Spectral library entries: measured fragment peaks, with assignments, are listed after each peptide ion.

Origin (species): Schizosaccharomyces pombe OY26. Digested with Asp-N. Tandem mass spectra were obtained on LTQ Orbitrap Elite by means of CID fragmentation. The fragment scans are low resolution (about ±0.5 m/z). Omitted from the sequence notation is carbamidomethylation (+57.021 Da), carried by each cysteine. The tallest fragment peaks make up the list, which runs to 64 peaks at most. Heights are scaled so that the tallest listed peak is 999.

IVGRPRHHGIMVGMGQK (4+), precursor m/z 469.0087
310.26  42; 332.14  118 y3; 337.69  150; 366.04  501; 375.30  460 b10³⁺; 408.89  47;
409.85  159; 415.90  43; 419.12  367 b11³⁺; 424.01  42; 425.04  47; 430.66  65;
434.18  56; 435.46  41; 436.48  67; 440.92  73; 442.81  277; 477.41  117 b8²⁺;
491.80  62; 496.94  44; 505.25  90; 506.10  356 b9²⁺; 509.46  87; 510.08  181;
511.06  41; 513.51  67; 514.42  80; 517.75  86; 520.26  528 y5; 521.26  154 y5 iso1;
522.10  49; 522.71  49; 523.72  300; 525.28  118; 527.29  46; 533.37  68;
534.40  48; 538.10  49; 538.97  123; 540.73  106; 544.18  164; 545.52  58;
548.81  90; 550.07  57; 552.65  68; 553.29  239; 554.45  174; 558.84  83;
561.91  54; 562.65  644 b10²⁺; 571.23  42; 580.69  137; 581.96  64; 587.82  99;
609.76  53; 614.16  52; 619.26  222 y6; 620.37  62 y6 iso1; 621.76  45; 627.41  50;
628.24  999 b11²⁺; 678.02  138; 706.11  181 b13²⁺; 750.31  98 y7
How sure: very high